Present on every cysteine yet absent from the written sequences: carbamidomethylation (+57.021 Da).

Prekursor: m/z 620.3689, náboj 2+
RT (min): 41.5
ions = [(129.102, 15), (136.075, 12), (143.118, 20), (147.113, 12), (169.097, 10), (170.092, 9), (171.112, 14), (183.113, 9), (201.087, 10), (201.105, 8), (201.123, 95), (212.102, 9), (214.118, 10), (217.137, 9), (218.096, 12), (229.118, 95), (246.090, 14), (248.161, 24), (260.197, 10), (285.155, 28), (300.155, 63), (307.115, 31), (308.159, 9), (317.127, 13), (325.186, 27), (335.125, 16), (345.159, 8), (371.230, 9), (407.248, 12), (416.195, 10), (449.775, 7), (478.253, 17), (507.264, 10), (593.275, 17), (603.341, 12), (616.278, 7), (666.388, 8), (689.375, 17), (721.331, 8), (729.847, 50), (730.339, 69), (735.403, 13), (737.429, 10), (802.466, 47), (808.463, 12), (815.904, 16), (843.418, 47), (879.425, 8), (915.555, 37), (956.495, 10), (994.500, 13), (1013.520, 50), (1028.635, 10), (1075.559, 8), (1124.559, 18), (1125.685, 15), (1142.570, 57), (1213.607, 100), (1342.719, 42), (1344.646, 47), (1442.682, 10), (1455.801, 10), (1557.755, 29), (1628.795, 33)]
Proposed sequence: NPLIINSIIDK (0.90)
Modifications: none
Theoretical neutral mass: 1238.7234 Da
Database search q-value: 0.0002
Precursor neutral mass: 1238.723 Da
Peak assignments: y1-18 129.102 | y1 147.113 | b2 212.102 | b3-17 308.159 | b3 325.186 | y6 689.375 | b7-17 735.403 | y7 802.466 | y8 915.555 | y9 1028.635 | y10 1125.685

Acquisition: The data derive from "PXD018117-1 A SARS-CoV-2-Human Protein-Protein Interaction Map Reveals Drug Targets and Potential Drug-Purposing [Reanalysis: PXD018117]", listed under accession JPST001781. Digestion enzyme: trypsin. The instrument was Q Exactive Plus.